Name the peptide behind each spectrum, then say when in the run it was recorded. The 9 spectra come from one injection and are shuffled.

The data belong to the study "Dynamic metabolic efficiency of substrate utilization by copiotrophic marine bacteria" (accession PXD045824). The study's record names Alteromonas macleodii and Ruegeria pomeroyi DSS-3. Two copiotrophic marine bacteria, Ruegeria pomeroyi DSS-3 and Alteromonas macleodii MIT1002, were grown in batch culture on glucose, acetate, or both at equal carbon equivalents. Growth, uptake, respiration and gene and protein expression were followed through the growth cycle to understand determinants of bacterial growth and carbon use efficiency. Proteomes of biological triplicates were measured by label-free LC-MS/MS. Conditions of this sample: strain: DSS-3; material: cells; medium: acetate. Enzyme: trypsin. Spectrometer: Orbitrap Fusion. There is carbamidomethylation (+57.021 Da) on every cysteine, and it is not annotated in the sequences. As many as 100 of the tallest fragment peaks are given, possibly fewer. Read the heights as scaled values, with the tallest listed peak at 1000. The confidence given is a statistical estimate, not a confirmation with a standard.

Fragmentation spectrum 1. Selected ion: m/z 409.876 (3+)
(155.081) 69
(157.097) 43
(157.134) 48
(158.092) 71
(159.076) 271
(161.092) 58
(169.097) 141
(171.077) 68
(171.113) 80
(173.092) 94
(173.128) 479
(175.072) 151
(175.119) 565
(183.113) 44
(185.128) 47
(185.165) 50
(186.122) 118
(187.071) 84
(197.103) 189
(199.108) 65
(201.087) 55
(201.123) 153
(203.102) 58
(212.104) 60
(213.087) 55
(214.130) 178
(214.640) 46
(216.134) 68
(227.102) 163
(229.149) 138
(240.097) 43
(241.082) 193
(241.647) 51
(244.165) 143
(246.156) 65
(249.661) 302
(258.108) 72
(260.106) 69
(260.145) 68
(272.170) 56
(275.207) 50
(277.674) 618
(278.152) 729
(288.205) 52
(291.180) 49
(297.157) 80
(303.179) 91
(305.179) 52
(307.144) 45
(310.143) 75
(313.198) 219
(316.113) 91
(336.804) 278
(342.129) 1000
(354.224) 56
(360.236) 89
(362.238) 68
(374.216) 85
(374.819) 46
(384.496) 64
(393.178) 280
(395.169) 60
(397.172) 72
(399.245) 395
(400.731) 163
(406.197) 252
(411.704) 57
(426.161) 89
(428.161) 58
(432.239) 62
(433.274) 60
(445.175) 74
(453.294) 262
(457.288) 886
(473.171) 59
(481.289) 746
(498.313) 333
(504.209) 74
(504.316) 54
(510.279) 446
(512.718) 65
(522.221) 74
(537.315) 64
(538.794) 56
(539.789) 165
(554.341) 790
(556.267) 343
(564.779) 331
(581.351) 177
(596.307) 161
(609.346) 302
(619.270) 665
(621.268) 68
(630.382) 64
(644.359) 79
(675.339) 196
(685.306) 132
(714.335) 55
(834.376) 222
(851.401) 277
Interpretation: VGRPAQPEDMK
Assignment confidence: very high, 99%
Peak labels:
| m/z | ion |
|---|---|
| 157.097 | b2 |
| 260.145 | y2-H2O |
| 278.152 | y2 |
| 297.157 | internal PAQ |
| 305.179 | b6^2+ |
| 310.143 | y5^2+ |
| 313.198 | b3 |
| 342.129 | internal PED |
| 393.178 | y3 |
| 453.294 | a5 |
| 473.171 | internal PEDM |
| 481.289 | b5 |
| 504.209 | y4-H2O |
| 522.221 | y4 |
| 556.267 | y10-NH3^2+ |
| 564.779 | y10^2+ |
| 581.351 | a6 |
| 609.346 | b6 |
| 619.270 | y5 |
RT: 36.8 min

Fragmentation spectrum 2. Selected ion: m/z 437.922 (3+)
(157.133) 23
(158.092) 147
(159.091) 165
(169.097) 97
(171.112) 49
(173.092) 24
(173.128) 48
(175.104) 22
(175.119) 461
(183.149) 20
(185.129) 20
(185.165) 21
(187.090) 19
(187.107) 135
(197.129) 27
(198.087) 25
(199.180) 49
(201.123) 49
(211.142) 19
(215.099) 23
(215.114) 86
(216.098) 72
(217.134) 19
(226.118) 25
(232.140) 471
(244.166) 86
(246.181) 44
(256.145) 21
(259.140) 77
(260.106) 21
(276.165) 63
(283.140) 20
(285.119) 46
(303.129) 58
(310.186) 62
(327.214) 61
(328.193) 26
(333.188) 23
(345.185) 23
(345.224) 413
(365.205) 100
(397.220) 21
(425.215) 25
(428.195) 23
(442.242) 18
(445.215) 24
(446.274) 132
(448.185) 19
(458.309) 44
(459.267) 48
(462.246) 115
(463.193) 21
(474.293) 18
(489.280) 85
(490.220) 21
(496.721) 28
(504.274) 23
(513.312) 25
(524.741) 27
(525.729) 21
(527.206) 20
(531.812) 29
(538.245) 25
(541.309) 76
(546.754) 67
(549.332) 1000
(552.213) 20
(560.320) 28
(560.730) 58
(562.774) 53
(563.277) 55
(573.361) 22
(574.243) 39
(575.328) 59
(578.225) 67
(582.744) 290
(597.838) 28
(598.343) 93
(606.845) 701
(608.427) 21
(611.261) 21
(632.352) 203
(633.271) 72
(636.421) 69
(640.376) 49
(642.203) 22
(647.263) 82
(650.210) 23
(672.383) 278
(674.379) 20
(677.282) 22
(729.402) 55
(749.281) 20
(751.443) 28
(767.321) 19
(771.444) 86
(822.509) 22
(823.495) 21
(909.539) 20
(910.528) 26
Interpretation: VDGIRVPLWTR
Assignment confidence: very high, 99%
Peak labels:
| m/z | ion |
|---|---|
| 158.092 | y1-NH3 |
| 159.091 | W immonium |
| 171.112 | internal GI |
| 175.119 | y1 |
| 183.149 | internal PL-CO |
| 187.107 | a2 |
| 197.129 | internal VP |
| 211.142 | internal PL |
| 215.099 | b2 |
| 259.140 | y2-NH3 |
| 276.165 | y2 |
| 327.214 | internal GIR |
| 397.220 | internal PLW |
| 442.242 | internal DGIR |
| 445.215 | y3-NH3 |
| 462.246 | y3 |
| 513.312 | a5 |
| 541.309 | b5 |
| 549.332 | y9^2+ |
| 560.320 | b10-H2O^2+ |
| 575.328 | y4 |
| 597.838 | y10-H2O^2+ |
| 606.845 | y10^2+ |
| 640.376 | b6 |
| 672.383 | y5 |
| 771.444 | y6 |
| 909.539 | y7-H2O |
| 910.528 | y7-NH3 |
RT: 94.7 min

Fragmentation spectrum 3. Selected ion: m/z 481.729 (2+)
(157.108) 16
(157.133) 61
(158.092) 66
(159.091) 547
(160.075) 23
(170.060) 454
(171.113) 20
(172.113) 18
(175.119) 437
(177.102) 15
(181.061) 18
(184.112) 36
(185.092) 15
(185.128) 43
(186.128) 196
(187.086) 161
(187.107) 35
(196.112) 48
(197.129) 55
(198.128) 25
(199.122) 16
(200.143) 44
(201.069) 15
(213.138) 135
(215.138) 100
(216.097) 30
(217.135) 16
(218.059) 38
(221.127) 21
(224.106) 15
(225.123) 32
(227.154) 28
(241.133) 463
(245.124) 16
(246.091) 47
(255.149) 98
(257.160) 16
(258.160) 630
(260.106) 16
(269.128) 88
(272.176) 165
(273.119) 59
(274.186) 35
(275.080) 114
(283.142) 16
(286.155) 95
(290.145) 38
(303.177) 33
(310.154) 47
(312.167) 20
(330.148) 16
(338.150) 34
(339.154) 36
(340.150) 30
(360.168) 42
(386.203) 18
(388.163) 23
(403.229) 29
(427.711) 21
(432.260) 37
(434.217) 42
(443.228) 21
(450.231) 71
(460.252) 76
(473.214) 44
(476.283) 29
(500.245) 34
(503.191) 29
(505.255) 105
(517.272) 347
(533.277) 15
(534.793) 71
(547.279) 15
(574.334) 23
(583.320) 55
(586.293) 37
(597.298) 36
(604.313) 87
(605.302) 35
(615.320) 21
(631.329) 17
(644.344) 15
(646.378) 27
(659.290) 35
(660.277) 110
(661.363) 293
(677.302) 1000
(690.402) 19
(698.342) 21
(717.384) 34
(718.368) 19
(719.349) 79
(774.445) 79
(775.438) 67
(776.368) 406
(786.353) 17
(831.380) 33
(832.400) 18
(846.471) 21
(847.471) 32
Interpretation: WVCGGLDR
Assignment confidence: very high, 99%
Peak labels:
| m/z | ion |
|---|---|
| 157.108 | y1-H2O |
| 158.092 | y1-NH3 |
| 159.091 | W immonium |
| 171.113 | internal GL |
| 175.119 | y1 |
| 218.059 | internal CG |
| 258.160 | a2 |
| 260.106 | internal VC |
| 273.119 | y2-NH3 |
| 275.080 | internal CGG |
| 286.155 | b2 |
| 290.145 | y2 |
| 330.148 | y6-H2O^2+ |
| 339.154 | y6^2+ |
| 386.203 | y3-NH3 |
| 388.163 | internal CGGL |
| 403.229 | y3 |
| 443.228 | y4-NH3 |
| 460.252 | y4 |
| 473.214 | precursor-NH3^2+ |
| 500.245 | y5-NH3 |
| 517.272 | y5 |
| 659.290 | y6-H2O |
| 660.277 | y6-NH3 |
| 677.302 | y6 |
| 776.368 | y7 |
RT: 59.2 min

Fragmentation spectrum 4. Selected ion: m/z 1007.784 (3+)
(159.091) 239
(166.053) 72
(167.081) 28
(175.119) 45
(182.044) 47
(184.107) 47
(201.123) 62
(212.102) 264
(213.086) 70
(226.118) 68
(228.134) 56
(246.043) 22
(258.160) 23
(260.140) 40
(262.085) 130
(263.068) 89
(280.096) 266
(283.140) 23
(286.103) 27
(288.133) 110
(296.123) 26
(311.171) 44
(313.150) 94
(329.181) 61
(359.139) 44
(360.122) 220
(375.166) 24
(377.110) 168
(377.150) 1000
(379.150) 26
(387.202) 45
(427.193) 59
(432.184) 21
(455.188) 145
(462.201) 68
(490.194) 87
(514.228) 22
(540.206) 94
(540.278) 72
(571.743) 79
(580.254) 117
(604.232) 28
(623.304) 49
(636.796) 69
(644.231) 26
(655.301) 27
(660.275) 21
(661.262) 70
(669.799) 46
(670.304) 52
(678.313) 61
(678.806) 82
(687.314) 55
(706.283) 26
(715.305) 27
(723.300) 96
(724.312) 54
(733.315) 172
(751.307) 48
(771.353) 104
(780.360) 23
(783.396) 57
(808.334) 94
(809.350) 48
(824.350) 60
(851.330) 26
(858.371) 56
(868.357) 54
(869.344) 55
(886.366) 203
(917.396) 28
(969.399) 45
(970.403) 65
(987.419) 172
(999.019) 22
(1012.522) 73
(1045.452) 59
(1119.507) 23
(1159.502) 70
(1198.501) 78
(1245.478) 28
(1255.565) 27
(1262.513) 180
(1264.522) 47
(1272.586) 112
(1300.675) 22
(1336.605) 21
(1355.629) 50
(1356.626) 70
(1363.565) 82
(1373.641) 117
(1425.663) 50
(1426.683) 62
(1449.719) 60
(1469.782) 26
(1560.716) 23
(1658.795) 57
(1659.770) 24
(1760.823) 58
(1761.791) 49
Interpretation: TCDIKDPSQNITWVTPQGGDGPNYPNM(+15.99)
Assignment confidence: very high, 99%
Peak labels:
| m/z | ion |
|---|---|
| 159.091 | W immonium |
| 166.053 | y1 |
| 184.107 | internal PN-CO |
| 201.123 | internal VT |
| 212.102 | internal PN |
| 213.086 | internal DP |
| 226.118 | internal PQ |
| 228.134 | internal NI |
| 260.140 | internal TW-CO |
| 262.085 | b2 |
| 263.068 | y2-NH3 |
| 280.096 | y2 |
| 283.140 | internal PQG |
| 288.133 | internal TW |
| 311.171 | internal NIT-H2O |
| 313.150 | y3-CH4SO |
| 329.181 | internal NIT |
| 359.139 | y3-H2O |
| 360.122 | y3-NH3 |
| 375.166 | internal PNY |
| 377.110 | b3 |
| 377.150 | y3 |
| 387.202 | internal TWV |
| 427.193 | internal PSQN |
| 432.184 | internal GPNY |
| 455.188 | internal PQGGD |
| 462.201 | a4 |
| 490.194 | b4 |
| 514.228 | b9-H2O^2+ |
| 540.206 | y4 |
| 540.278 | internal PSQNI |
| 571.743 | b10-NH3^2+ |
| 580.254 | b10^2+ |
| 636.796 | b11^2+ |
| 678.313 | b12-H2O^2+ |
| 678.806 | b12-NH3^2+ |
| 687.314 | b12^2+ |
| 715.305 | b6-H2O |
| 733.315 | b6 |
| 751.307 | y6 |
| 771.353 | b13-H2O^2+ |
| 780.360 | b13^2+ |
| 808.334 | y7 |
| 917.396 | b8 |
| 1045.452 | b9 |
| 1159.502 | b10 |
| 1245.478 | y12-NH3 |
| 1255.565 | b11-NH3 |
| 1262.513 | y12 |
| 1272.586 | b11 |
| 1355.629 | b12-H2O |
| 1356.626 | b12-NH3 |
| 1363.565 | y13 |
| 1373.641 | b12 |
| 1658.795 | b14 |
RT: 90.9 min

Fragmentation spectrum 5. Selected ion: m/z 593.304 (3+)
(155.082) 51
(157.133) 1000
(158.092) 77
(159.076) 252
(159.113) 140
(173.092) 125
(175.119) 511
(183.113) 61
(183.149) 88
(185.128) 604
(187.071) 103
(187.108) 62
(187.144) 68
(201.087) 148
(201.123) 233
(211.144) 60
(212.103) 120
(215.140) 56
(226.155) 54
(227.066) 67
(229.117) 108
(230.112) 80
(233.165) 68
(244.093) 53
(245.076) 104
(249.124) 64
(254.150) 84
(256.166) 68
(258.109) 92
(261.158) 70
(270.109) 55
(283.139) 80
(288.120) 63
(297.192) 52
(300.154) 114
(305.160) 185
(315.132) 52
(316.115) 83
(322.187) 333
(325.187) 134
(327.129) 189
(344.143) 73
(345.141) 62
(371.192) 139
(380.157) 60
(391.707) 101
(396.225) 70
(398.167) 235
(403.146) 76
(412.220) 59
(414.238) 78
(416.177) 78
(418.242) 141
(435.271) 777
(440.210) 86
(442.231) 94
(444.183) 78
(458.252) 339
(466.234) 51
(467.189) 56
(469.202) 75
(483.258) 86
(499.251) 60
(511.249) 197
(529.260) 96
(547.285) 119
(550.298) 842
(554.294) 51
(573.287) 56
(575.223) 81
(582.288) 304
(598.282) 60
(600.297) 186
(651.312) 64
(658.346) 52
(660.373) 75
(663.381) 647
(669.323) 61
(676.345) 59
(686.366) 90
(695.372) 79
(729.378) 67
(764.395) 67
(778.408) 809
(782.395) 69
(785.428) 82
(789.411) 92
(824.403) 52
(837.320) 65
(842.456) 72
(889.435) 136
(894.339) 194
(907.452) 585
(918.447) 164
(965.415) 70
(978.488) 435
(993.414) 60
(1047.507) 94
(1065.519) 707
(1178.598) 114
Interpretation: ALADAGTISAEDLDLFR
Assignment confidence: very high, 99%
Peak labels:
| m/z | ion |
|---|---|
| 157.133 | a2 |
| 158.092 | y1-NH3 |
| 159.076 | internal GT |
| 173.092 | internal AE-CO |
| 175.119 | y1 |
| 183.113 | internal IS-H2O |
| 185.128 | b2 |
| 187.071 | internal AD |
| 187.144 | internal TI-CO |
| 201.087 | internal AE |
| 201.123 | internal IS |
| 212.103 | internal AGT-H2O |
| 215.140 | internal TI |
| 227.066 | internal ED-H2O |
| 229.117 | internal DL |
| 230.112 | internal AGT |
| 233.165 | internal LF-CO |
| 244.093 | internal DAG |
| 245.076 | internal ED |
| 256.166 | b3 |
| 258.109 | internal ADA |
| 261.158 | internal LF |
| 270.109 | internal SAE-H2O |
| 288.120 | internal SAE |
| 300.154 | internal LAD |
| 305.160 | y2-NH3 |
| 315.132 | internal ADAG |
| 316.115 | internal AED |
| 322.187 | y2 |
| 344.143 | internal DLD |
| 345.141 | internal DAGT |
| 371.192 | b4 |
| 403.146 | internal SAED |
| 414.238 | a5 |
| 418.242 | y3-NH3 |
| 435.271 | y3 |
| 442.231 | b5 |
| 499.251 | b6 |
| 550.298 | y4 |
| 582.288 | b7-H2O |
| 600.297 | b7 |
| 663.381 | y5 |
| 695.372 | b8-H2O |
| 778.408 | y6 |
| 889.435 | y7-H2O |
| 907.452 | y7 |
| 978.488 | y8 |
| 1047.507 | y9-H2O |
| 1065.519 | y9 |
| 1178.598 | y10 |
Likely co-fragmented peptide: RGDDMFDGVVLDPWR (3+), giving b4 444.183, y3 458.252, b5 575.223, y5 686.366, y6 785.428, b7 837.320, b8 894.339, b9 993.414
RT: 118.4 min

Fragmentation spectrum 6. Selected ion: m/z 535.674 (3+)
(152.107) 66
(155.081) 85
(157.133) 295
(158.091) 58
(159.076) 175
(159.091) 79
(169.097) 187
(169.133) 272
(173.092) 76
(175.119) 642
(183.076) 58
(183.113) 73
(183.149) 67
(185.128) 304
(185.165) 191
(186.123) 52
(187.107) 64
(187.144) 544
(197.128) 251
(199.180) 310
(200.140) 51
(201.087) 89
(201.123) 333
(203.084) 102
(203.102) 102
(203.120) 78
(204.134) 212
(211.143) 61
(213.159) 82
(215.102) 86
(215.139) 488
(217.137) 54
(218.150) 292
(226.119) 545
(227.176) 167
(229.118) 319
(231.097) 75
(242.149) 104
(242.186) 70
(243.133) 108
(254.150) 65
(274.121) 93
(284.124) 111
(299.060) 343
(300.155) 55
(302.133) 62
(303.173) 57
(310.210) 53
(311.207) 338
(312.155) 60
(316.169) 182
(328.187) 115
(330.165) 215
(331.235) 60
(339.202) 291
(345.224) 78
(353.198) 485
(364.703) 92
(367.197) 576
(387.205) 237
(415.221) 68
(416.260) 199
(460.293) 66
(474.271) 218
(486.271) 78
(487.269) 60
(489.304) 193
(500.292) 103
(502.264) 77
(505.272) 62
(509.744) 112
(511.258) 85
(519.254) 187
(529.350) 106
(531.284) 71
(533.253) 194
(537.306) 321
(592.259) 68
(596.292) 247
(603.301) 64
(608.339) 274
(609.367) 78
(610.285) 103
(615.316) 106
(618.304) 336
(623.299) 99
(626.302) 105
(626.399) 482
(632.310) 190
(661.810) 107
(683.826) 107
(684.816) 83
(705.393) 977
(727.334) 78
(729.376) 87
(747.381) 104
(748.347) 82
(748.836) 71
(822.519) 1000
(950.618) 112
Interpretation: LTLDVLKPVPLAGIR
Assignment confidence: very high, 99%
Peak labels:
| m/z | ion |
|---|---|
| 158.091 | y1-NH3 |
| 175.119 | y1 |
| 187.144 | a2 |
| 197.128 | b2-H2O |
| 215.139 | b2 |
| 242.149 | internal LAG |
| 310.210 | b3-H2O |
| 312.155 | internal TLD-H2O |
| 328.187 | internal LDV |
| 330.165 | internal TLD |
| 339.202 | internal PLAG |
| 345.224 | y3 |
| 416.260 | y4 |
| 529.350 | y5 |
| 609.367 | y6-NH3 |
| 626.399 | y6 |
| 822.519 | y8 |
| 950.618 | y9 |
Likely co-fragmented peptide: IAMALVEAVPAGIYGK (3+), giving b2 185.128, y2 204.134, b3 316.169, y3 367.197, b4 387.205, b5 500.292, y5 537.306, y6 608.339, y7 705.393
RT: 112.0 min

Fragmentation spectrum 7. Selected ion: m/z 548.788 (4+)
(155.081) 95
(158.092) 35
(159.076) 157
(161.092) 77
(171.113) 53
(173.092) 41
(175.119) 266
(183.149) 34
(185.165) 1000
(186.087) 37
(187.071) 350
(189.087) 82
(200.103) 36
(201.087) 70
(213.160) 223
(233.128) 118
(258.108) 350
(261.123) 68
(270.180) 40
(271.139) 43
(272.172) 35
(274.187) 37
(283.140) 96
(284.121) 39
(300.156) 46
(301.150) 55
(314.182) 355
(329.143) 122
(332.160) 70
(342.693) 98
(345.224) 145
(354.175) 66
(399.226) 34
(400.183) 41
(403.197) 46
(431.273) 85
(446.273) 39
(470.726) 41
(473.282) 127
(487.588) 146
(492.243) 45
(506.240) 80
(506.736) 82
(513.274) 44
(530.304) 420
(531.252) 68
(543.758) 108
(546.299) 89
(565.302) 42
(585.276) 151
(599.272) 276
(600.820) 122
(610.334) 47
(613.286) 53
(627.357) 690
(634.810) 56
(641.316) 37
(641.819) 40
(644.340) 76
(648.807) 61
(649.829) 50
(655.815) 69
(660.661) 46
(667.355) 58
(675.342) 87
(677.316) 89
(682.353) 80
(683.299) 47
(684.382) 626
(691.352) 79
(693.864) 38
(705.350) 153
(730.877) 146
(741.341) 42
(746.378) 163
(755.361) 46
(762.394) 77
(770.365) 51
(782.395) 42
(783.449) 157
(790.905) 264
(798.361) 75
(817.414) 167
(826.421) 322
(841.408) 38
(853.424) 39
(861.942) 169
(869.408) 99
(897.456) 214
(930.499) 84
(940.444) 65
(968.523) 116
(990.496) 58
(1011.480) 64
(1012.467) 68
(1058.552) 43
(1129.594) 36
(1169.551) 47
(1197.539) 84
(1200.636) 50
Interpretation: VIGEAAAGHRFDGQVGPGQAVR
Assignment confidence: very high, 99%
Peak labels:
| m/z | ion |
|---|---|
| 155.081 | internal GP |
| 158.092 | y1-NH3 |
| 159.076 | internal GE-CO |
| 171.113 | internal IG |
| 173.092 | internal EA-CO |
| 175.119 | y1 |
| 185.165 | a2 |
| 186.087 | internal GQ |
| 187.071 | internal GE |
| 200.103 | internal QA |
| 201.087 | internal EA |
| 213.160 | b2 |
| 258.108 | internal GEA |
| 270.180 | b3 |
| 271.139 | internal AAAG |
| 274.187 | y2 |
| 283.140 | internal PGQ |
| 300.156 | internal IGE |
| 314.182 | y6^2+ |
| 329.143 | internal GEAA |
| 342.693 | y7^2+ |
| 345.224 | y3 |
| 354.175 | internal PGQA |
| 399.226 | b4 |
| 400.183 | internal DGQV |
| 473.282 | y4 |
| 513.274 | y5-NH3 |
| 530.304 | y5 |
| 610.334 | y6-NH3 |
| 627.357 | y6 |
| 641.316 | b13^2+ |
| 641.819 | b13^2+ M+1 |
| 660.661 | y20^3+ |
| 667.355 | y7-NH3 |
| 684.382 | y7 |
| 693.864 | y13^2+ |
| 705.350 | b14^2+ |
| 762.394 | y14^2+ |
| 782.395 | y15-NH3^2+ |
| 783.449 | y8 |
| 790.905 | y15^2+ |
| 817.414 | y16-H2O^2+ |
| 826.421 | y16^2+ |
| 853.424 | y17-NH3^2+ |
| 861.942 | y17^2+ |
| 897.456 | y18^2+ |
| 968.523 | y10 |
| 990.496 | y20^2+ |
RT: 62.4 min

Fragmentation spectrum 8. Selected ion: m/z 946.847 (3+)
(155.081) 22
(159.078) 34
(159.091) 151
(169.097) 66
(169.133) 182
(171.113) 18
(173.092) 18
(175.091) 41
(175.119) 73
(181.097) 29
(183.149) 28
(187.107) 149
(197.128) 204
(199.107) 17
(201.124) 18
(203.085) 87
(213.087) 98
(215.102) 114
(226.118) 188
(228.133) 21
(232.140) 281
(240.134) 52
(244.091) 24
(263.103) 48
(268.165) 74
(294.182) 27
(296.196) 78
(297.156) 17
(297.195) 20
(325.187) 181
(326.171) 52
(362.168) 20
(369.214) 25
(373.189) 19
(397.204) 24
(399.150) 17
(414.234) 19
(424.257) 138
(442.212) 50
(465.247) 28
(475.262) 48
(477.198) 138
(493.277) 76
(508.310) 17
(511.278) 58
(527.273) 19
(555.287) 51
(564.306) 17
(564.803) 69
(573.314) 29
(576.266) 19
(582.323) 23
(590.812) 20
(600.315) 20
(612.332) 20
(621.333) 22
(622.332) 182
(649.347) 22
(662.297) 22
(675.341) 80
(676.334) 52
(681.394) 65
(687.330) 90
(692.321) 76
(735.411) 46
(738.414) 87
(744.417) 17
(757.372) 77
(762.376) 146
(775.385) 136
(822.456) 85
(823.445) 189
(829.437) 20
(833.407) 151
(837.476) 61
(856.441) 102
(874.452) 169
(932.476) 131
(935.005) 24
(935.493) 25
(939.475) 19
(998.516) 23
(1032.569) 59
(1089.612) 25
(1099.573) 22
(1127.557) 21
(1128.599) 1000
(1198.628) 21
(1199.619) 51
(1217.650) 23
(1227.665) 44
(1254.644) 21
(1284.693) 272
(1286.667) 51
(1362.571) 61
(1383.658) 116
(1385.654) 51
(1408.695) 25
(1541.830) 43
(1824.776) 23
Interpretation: AMVGTMALVPQVVSAVGVPVVASGGITDGR
Assignment confidence: very high, 99%
Peak labels:
| m/z | ion |
|---|---|
| 159.078 | internal GT |
| 169.097 | internal VS-H2O |
| 169.133 | internal VP-CO |
| 171.113 | internal AV |
| 175.091 | a2 |
| 175.119 | y1 |
| 187.107 | internal VS |
| 197.128 | internal VP |
| 203.085 | b2 |
| 226.118 | internal PQ |
| 228.133 | internal QV |
| 232.140 | y2 |
| 296.196 | internal VPV |
| 325.187 | internal VPQ |
| 414.234 | internal QVVS |
| 424.257 | internal VPQV |
| 442.212 | b5-H2O |
| 564.803 | y12^2+ |
| 582.323 | internal PQVVSA |
| 600.315 | y6-H2O |
| 662.297 | b7 |
| 675.341 | y7 |
| 757.372 | b8-H2O |
| 762.376 | y8 |
| 775.385 | b8 |
| 833.407 | y9 |
| 856.441 | b9-H2O |
| 874.452 | b9 |
| 932.476 | y10 |
| 1032.569 | y22^2+ |
| 1099.573 | b11 |
| 1128.599 | y12 |
| 1198.628 | b12 |
| 1227.665 | y13 |
| 1284.693 | y14 |
| 1541.830 | y17 |
Likely co-fragmented peptide: DVFDVPDLATTNDDIVNGTHVSEDGAGPLSLFTAQR (4+), giving b2 215.102, b3 362.168, y4 475.262, b4 477.198, b5 576.266, y5 622.332, y6 735.411
RT: 133.9 min

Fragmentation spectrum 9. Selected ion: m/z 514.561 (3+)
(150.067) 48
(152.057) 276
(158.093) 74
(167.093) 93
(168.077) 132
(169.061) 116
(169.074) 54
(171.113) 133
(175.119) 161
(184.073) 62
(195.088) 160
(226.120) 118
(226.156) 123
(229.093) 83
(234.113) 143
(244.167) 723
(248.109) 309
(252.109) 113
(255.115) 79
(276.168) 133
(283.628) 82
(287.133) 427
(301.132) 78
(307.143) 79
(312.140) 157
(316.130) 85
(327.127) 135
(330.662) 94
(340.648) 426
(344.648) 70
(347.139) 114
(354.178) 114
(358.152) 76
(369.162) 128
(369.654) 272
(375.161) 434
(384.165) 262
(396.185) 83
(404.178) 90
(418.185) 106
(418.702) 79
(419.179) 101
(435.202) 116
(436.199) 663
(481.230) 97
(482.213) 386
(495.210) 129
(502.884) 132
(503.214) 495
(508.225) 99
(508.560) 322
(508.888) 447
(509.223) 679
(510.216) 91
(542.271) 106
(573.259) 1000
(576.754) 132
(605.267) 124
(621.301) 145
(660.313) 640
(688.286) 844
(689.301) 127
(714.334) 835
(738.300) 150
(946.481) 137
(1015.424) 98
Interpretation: QGFGHNNVDHCTR
Assignment confidence: very high, 99%
Peak labels:
| m/z | ion |
|---|---|
| 158.093 | a2 |
| 167.093 | internal GH-CO |
| 168.077 | b2-H2O |
| 169.061 | b2-NH3 |
| 175.119 | y1 |
| 195.088 | internal GH |
| 229.093 | internal NN |
| 252.109 | internal HN |
| 255.115 | b5-H2O^2+ |
| 276.168 | y2 |
| 287.133 | y4^2+ |
| 312.140 | b6-H2O^2+ |
| 316.130 | b3-NH3 |
| 344.648 | y5^2+ |
| 369.162 | b7-H2O^2+ |
| 369.654 | b7-NH3^2+ |
| 418.185 | y3-H2O |
| 436.199 | y3 |
| 508.225 | y8^2+ |
| 508.560 | precursor-H2O^3+ |
| 508.888 | precursor-NH3^3+ |
| 509.223 | b5-H2O |
| 510.216 | b5-NH3 |
| 573.259 | y4 |
| 576.754 | y9^2+ |
| 605.267 | y10^2+ |
| 688.286 | y5 |
| 738.300 | b7-NH3 |
RT: 33.0 min